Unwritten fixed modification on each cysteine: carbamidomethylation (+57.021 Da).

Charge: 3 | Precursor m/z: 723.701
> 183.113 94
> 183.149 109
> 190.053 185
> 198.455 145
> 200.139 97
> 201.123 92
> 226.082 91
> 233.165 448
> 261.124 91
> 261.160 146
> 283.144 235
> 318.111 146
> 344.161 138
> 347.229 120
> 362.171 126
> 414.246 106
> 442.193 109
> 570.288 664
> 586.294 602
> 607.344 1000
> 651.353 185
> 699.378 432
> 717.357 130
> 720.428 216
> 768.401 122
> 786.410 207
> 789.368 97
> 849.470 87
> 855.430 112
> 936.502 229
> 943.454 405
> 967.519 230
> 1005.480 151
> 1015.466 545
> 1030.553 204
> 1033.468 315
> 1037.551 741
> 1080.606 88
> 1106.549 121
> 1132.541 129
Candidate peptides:
#1 RGATAELSCSVTSEIPYTVK (prob. 0.99)
Modifications: only the fixed ones | Share of listed intensity explained: 57% | Bonds covered: 10 of 19 | Protein match: Hemicentin-1 (A0A5K4FDL1) | Position in protein: 457-476 | Observed mass: 2168.081 Da | Order taken from the database: R1-E6, C9-S10, P16-Y17, T18-K20
What each peak is: 347.229: y(3) | 607.344: y(5) | 720.428: y(6) | 849.470: y(7) | 936.502: y(8) | 1037.551: y(9) | 586.294: b(6) | 699.378: b(7) | 786.410: b(8) | 1033.468: b(10) | 1132.541: b(11) | 768.401: b(8)-H2O | 1015.466: b(10)-H2O | 1005.480: a(10) | 183.113: internal LS-H2O | 201.123: internal LS | 261.124: internal PY | 344.161: internal PYT-H2O | 362.171: internal PYT

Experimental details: This one is from Schistosoma mansoni. Protein digestion was performed with trypsin.